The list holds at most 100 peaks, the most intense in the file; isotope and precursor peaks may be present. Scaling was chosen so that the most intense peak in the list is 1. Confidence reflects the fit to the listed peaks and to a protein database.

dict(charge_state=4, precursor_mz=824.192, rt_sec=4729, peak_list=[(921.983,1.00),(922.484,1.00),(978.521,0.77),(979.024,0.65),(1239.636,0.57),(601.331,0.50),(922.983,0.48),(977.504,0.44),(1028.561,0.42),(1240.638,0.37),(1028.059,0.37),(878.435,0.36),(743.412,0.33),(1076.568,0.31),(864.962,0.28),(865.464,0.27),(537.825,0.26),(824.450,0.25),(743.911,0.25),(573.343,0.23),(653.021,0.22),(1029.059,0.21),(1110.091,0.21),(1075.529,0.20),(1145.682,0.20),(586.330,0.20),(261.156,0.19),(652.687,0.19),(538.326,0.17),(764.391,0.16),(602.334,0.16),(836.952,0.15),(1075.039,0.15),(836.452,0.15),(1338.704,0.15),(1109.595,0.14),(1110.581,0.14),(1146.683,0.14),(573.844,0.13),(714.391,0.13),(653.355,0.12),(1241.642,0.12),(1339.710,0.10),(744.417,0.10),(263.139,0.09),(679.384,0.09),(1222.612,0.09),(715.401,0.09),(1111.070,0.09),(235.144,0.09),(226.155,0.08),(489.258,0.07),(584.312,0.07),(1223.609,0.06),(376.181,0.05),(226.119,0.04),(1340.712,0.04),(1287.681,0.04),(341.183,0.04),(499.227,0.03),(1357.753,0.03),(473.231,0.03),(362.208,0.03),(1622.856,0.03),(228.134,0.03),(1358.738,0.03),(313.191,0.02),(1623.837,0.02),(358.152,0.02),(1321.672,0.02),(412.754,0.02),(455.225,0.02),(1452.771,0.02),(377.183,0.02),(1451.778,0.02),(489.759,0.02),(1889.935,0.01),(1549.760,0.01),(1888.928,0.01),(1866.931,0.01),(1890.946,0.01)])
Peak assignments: 261.16 -> y2 | 376.18 -> y3 | 601.33 -> y5 | 764.39 -> y6 | 878.44 -> y7 | 977.50 -> y8 | 489.26 -> y8 2+ | 1076.57 -> y9 | 1239.64 -> y10 | 1338.70 -> y11 | 1451.78 -> y12 | 1622.86 -> y14 | 1075.04 -> y19 2+ | 412.75 -> b8 2+ | 537.83 -> b10 2+ | 1145.68 -> b11 | 573.34 -> b11 2+ | 1357.75 -> b13 | 679.38 -> b13 2+ | 743.41 -> b15 2+ | 836.45 -> b16 2+ | 864.96 -> b17 2+ | 921.98 -> b18 2+ | 978.52 -> b19 2+ | 652.69 -> b19 3+ | 1028.06 -> b20 2+ | 1109.60 -> b21 2+ | 1222.61 -> y10-NH3 | 1321.67 -> y11-NH3 | 226.16 -> internal PK | 228.13 -> internal NL | 235.14 -> internal VY-CO | 263.14 -> internal VY | 341.18 -> internal PKD | 358.15 -> internal WGN | 362.21 -> internal VYV | 377.18 -> internal VNY | 455.23 -> internal PKDN | 489.76 -> y8 2+ isotope | 538.33 -> b10 2+ isotope | 573.84 -> b11 2+ isotope | 602.33 -> y5 isotope | 653.02 -> b19 3+ isotope | 653.36 -> b19 3+ 2nd isotope | 743.91 -> b15 2+ isotope | 744.42 -> b15 2+ 2nd isotope | 836.95 -> b16 2+ isotope | 865.46 -> b17 2+ isotope | 922.48 -> b18 2+ isotope | 922.98 -> b18 2+ 2nd isotope | 979.02 -> b19 2+ isotope | 1028.56 -> b20 2+ isotope | 1029.06 -> b20 2+ 2nd isotope | 1110.09 -> b21 2+ isotope | 1146.68 -> b11 isotope | 1223.61 -> y10-NH3 isotope | 1240.64 -> y10 isotope | 1241.64 -> y10 2nd isotope | 1339.71 -> y11 isotope | 1340.71 -> y11 2nd isotope | 1452.77 -> y12 isotope
Match: GVRLVEGILHAPDAGWGNLVYVVNYPKDNK (99%)
Mods: none | Formula: C151H233N41O42 | Calculated mass: 3292.7357 Da | Backbone bonds with an ion: 17 of 29 | Protein: TAR DNA-binding protein 43 (Tardbp, Q921F2) | Observed mass: 3292.739 Da | Stretches of unproven order: G1-I8, L9-H10, P12-D13, A14-G15, P26-K27, N29-K30

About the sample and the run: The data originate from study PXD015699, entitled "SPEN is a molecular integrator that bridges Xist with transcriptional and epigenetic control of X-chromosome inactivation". Material from Mus musculus was analysed. The sample: material: nuclear extract; extract: GFP-trap immunoprecipitate. The protein sample was treated with trypsin for digestion. Instrument and fragmentation method: Q Exactive HF-X, HCD.